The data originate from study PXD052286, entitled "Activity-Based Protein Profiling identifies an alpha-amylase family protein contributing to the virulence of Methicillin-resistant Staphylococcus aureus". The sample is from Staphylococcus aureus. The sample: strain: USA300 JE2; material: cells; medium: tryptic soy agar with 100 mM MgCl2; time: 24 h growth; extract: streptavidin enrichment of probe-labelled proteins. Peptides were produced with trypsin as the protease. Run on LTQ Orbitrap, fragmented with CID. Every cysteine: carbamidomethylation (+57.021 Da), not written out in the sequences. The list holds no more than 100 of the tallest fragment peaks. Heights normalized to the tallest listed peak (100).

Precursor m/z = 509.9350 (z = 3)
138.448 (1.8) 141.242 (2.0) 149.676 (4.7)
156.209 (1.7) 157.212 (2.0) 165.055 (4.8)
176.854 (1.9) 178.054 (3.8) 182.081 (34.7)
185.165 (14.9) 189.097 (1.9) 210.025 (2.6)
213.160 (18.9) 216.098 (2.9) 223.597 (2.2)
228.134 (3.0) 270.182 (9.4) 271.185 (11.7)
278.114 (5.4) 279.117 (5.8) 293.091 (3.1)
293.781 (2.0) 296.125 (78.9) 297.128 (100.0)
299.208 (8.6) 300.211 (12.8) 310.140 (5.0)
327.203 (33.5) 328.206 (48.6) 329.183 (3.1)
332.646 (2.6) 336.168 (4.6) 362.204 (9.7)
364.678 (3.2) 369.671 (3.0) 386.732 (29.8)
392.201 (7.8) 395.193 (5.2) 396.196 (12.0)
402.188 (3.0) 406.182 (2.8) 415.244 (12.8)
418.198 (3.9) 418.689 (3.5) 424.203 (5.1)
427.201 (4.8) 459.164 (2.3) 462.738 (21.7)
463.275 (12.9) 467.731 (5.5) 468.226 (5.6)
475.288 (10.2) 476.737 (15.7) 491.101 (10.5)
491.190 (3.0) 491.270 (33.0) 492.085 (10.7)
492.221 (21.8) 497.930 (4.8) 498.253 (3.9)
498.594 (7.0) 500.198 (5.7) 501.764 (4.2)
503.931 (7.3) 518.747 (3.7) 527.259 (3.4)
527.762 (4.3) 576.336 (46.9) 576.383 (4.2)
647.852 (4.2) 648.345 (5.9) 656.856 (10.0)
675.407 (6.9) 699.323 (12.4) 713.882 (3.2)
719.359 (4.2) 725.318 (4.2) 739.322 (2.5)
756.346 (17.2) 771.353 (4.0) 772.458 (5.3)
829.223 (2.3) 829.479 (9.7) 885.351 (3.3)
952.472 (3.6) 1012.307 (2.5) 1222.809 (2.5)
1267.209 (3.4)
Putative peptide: TNQHAFGPVTLTNK
Probability correct: 99%
Competing matches: none
PTMs: none
Molecular formula: C67H106N20O21
Calculated mass: 1526.7841 Da
Mass error: -0.6 ppm
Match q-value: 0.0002
Protein: 4,4'-diaponeurosporenoate glycosyltransferase (crtQ, Q99R74)
Residues: 191-204
Neutral mass: 1526.783 Da
Stretches of unproven order: Q3-F6, T12-K14
Fragment matches: b2 at 216.098, internal-LTN at 329.183, y3 at 362.204, b7-H2O++ at 369.671, y7++ at 386.732, y8++ at 415.244, b8-H2O++ at 418.198, b8-NH3++ at 418.689, b8++ at 427.201, b9-H2O++ at 467.731, b9-NH3++ at 468.226, y4 at 475.288, b9++ at 476.737, parent-H2O+++ at 503.931, b10-NH3++ at 518.747, b10++ at 527.259, b10++ M+1 at 527.762, y5 at 576.336, y12-H2O++ at 647.852, y12-NH3++ at 648.345, y12++ at 656.856, y6 at 675.407, b6 at 699.323, y13++ at 713.882, b7-NH3 at 739.322, b7 at 756.346, y7 at 772.458, y8 at 829.479, b9 at 952.472